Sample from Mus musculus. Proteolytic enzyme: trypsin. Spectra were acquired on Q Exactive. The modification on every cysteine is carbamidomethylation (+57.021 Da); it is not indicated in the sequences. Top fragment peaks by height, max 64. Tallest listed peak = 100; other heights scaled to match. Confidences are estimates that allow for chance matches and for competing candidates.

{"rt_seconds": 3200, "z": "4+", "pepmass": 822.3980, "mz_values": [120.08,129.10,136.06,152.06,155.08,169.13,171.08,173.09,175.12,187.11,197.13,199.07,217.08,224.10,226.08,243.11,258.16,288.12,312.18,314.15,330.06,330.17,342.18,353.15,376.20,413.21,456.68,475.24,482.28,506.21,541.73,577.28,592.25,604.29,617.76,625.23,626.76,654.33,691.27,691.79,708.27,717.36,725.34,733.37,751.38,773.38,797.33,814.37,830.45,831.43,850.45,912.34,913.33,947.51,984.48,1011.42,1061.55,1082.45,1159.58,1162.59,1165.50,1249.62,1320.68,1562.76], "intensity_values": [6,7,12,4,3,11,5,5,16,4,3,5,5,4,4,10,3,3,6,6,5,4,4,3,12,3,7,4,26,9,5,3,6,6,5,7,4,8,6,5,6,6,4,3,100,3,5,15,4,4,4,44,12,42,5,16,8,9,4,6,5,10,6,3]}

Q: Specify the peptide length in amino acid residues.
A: Residue count: 31.

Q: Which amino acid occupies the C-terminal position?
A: Arginine [R].

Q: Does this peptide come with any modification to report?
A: Yes. What should be reported: phosphorylation on S3.

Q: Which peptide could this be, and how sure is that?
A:
#1 RTS(ph)AETADVATSELLVNQASTNPVPGDGLHR (95%)

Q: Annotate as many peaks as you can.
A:
  751.38 y7
  912.34 b8
  947.51 y9
  482.28 y4
  1011.42 b9
  175.12 y1
  814.37 b8-98
  376.20 y7(2+)
  169.13 int PV-28
  243.11 int NQ
  1249.62 y12
  1082.45 b10
  506.21 b9(2+)
  1061.55 y10
  654.33 y6
  625.23 b5
  456.68 b8(2+)
  312.18 y2
  708.27 b6-18
  1162.59 y11
  314.15 int NQA
  592.25 b11(2+)
  1320.68 y13
  691.79 b13-17(2+)
  541.73 b10(2+)
  173.09 int TA
  199.07 int SE-18
  217.08 int SE
  984.48 b10-98
  797.33 b7
  1165.50 b11-18
  626.76 b12-18(2+)
  831.43 y16(2+)
  850.45 y8
  330.17 int SEL
  342.18 int VNQ
  197.13 int PV
  413.21 int VNQA
  155.08 int PG
  733.37 y7-18
  258.16 b2
  1562.76 y15
  288.12 int TAD
  773.38 y15-17(2+)

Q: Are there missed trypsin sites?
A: The number of missed sites is 1: after R1.

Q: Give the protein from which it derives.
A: Target of EGR1 protein 1 (Toe1, Q9D2E2), residues 410 to 440.

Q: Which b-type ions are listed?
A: b2, b5, b7, b8, b9, b10 and b11.